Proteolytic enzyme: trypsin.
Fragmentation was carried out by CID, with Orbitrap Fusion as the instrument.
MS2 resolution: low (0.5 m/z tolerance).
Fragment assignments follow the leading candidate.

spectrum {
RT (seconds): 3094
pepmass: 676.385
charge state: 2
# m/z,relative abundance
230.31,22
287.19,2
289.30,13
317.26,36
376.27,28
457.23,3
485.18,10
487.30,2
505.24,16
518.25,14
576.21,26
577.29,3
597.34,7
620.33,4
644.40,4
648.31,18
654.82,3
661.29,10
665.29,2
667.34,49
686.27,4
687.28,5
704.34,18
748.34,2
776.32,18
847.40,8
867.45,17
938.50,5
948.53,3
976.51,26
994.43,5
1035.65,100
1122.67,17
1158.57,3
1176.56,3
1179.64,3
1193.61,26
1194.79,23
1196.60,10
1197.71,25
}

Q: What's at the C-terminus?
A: Lysine, i.e. K.

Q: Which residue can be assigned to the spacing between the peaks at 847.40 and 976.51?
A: The gap is 129.11, which matches glutamate (E), residue mass 129.04.

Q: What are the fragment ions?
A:
y1 +K[+229.1629] 376.27
y2 +E 505.24
y3 +A 576.21
y4 +Q 704.34
y5 +Y 867.45
y6 +A 938.50
y7 +P 1035.65
y7(2+) 518.25
b1 +[+229.1629]-S 317.26
b3 +PA 485.18
b4 +Y 648.31
b5 +Q 776.32
b6 +A 847.40
b7 +E 976.51
y2-H2O 487.30
y4-H2O 686.27
y4-NH3 687.28
a1 289.30
a3 457.23
a4 620.33
a5 748.34
a7 948.53
prec-H2O(2+) 667.34
y3+i 577.29

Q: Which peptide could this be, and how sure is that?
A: [+229.1629]-SPAYQAEK[+229.1629]
Match probability: 99%

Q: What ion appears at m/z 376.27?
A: The ion at m/z 376.27 is y1, corresponding to the last residue (K), charge 1+.

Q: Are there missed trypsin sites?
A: No, none.

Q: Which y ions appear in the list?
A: y1, y2, y3, y4, y5, y6 and y7.

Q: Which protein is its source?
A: Phytoene desaturase (PAPYR_2440, A0ABQ8UQD9), residues 448 to 455.